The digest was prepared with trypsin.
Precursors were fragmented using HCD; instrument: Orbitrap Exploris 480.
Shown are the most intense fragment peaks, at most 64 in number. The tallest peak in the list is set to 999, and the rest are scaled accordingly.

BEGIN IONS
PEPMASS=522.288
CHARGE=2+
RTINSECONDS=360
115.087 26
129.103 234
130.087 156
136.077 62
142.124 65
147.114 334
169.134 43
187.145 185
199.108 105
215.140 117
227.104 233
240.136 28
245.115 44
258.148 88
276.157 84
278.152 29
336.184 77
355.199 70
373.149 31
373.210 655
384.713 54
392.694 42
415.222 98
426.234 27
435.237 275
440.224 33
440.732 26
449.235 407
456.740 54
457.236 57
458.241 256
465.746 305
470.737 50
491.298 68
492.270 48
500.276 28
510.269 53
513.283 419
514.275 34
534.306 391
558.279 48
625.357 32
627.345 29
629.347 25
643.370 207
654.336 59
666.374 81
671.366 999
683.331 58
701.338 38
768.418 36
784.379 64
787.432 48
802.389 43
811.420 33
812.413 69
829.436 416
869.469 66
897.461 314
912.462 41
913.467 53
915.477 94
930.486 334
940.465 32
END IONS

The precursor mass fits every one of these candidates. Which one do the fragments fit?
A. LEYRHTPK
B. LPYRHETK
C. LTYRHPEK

(C)

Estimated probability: 99%
Fragment matches: 147.114 (y1), 276.157 (y2), 373.210 (y3), 510.269 (y4), 666.374 (y5), 829.436 (y6), 415.222 (y6++), 930.486 (y7), 465.746 (y7++), 215.140 (b2), 534.306 (b4), 671.366 (b5), 336.184 (b5++), 768.418 (b6), 384.713 (b6++), 897.461 (b7), 449.235 (b7++), 129.103 (y1-H2O), 130.087 (y1-NH3), 258.148 (y2-H2O), 355.199 (y3-H2O), 811.420 (y6-H2O), 812.413 (y6-NH3), 456.740 (y7-H2O++), 457.236 (y7-NH3++), 654.336 (b5-NH3), 187.145 (a2), 643.370 (a5), 869.469 (a7), 513.283 (prec-H2O++), 199.108 (PE-CO internal), 227.104 (PE internal), 558.279 (TYRH internal), 136.077 (imm(Y))